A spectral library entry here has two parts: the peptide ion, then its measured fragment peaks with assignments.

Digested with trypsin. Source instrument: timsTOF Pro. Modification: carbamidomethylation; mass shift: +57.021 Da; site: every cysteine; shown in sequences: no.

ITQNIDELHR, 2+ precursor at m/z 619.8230
```text
296.651  12
312.177  9 y2
319.094  8
339.111  9
341.085  10
344.150  18 int TQN
396.156  8
401.965  9
412.206  11
425.256  9 y3
426.253  9
441.678  8
448.726  13 y7(2+)
464.036  10
467.137  8
471.242  12 int IDEL
486.236  14
489.212  8
504.745  17
512.755  16 y8(2+)
513.791  15
515.228  9
521.267  10
524.747  8
527.257  15
538.251  11
539.884  8
548.779  14
550.757  10
551.779  17
554.274  9 y9-H2O(2+)
554.294  21
554.308  20 y4
556.270  9
563.278  31 y9(2+)
571.776  14
583.746  12
584.278  8
610.811  10 prec-H2O(2+)
612.295  17
652.321  8
665.312  8
669.268  9
669.326  45 y5
672.322  9
679.296  9
679.311  12
706.322  8
765.394  12 y6-NH3
782.408  43 y6
792.374  8
794.302  8
864.401  14
879.404  16
882.448  8
896.448  100 y7
995.410  9
1007.492  17 y8-NH3
1013.508  9
1024.502  45 y8
1026.525  12
1098.536  8
1125.556  14 y9
1135.529  9
```
Match confidence: confident, 99%

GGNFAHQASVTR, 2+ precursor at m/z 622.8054
```text
273.127  18
337.157  11 int AHQ
348.161  19
356.162  17
369.196  10
376.161  10 b4
377.161  26
378.079  11
382.696  9
399.709  38 y7(2+)
400.217  11
446.178  17
448.226  19
462.266  14 y4
475.240  17
505.296  21
508.767  9 y9(2+)
522.788  12
526.748  9 b11-H2O(2+)
531.346  31
533.302  39 y5
544.261  14
548.764  10
555.281  9
559.729  11
570.304  10
571.211  11
585.257  19
588.321  15
589.307  24
592.698  9
594.284  10 y11(2+)
596.273  11
606.298  11
614.288  24 prec-NH3(2+)
624.724  9
624.791  13
624.842  68
643.348  12 y6-H2O
660.387  9
661.356  77 y6
662.368  14
663.359  11
671.341  11
677.235  11
693.379  10
712.312  23 b7
773.464  29
780.391  9 y7-H2O
798.411  100 y7
800.400  19
801.373  10
818.408  22
859.378  27
869.451  60 y8
879.427  11
931.489  18
932.470  21
948.444  38
951.412  9
1016.520  16 y9
1026.489  9
1044.569  15
1111.514  31
```
Match confidence: confident, 99%

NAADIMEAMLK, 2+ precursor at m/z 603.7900
```text
229.126  13 a3
260.194  11 y2
311.106  9
313.116  10
316.112  16
332.124  36 int MEA
350.181  10
372.147  17 b4
373.145  15
381.162  17
383.189  12
387.146  10
391.225  10
392.184  23
392.224  20
397.166  12
427.126  9
427.136  10
427.195  12
435.171  11
445.117  12
446.198  9
462.261  50
467.213  12
471.176  10
480.725  20
501.239  9
521.631  12
527.154  12
530.213  9
533.130  10
544.274  12
551.761  15
556.270  14
560.228  54
563.722  10
576.244  20
582.290  11
583.218  9
592.326  13
595.272  9 prec-NH3(2+)
608.889  9
631.262  37
648.286  11
663.277  14
691.272  39
718.289  12
722.345  100 y6
752.403  11
764.409  14
772.239  11
792.325  12
807.225  9
835.433  56 y7
837.428  10
854.427  10
883.263  9
950.456  63 y8
951.422  10
954.120  10
981.562  15
1021.495  75 y9
1103.529  17
1133.471  10
```
Match confidence: confident, 99%